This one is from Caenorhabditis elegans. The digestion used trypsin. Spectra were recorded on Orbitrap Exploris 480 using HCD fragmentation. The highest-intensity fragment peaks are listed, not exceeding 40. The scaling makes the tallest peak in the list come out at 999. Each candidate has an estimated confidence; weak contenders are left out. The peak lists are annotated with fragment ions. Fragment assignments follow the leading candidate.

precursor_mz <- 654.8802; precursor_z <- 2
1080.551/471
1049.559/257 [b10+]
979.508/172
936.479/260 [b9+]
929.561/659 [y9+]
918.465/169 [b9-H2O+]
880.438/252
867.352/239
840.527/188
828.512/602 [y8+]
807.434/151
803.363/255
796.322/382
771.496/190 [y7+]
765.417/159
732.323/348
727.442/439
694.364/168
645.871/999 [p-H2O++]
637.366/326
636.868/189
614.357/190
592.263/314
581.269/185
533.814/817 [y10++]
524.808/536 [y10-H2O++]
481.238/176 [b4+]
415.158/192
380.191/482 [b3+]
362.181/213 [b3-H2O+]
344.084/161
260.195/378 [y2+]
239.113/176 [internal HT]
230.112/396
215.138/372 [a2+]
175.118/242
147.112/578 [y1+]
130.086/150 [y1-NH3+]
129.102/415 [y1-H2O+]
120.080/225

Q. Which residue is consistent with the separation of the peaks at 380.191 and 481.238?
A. The step is 101.047; threonine (T) has residue mass 101.048 and matches it.

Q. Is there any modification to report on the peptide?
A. The answer is no.

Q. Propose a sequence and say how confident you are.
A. EIHTGPSTLIIK
Assignment confidence: 0.99

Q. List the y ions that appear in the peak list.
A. y1, y2, y7, y8, y9 and y10.

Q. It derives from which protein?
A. RRM domain-containing protein (C02B10.4, O44444), residues 87 to 98.

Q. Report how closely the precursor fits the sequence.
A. theoretical_mz=654.8797; error=+0.7 ppm.

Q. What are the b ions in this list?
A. b3, b4, b9 and b10.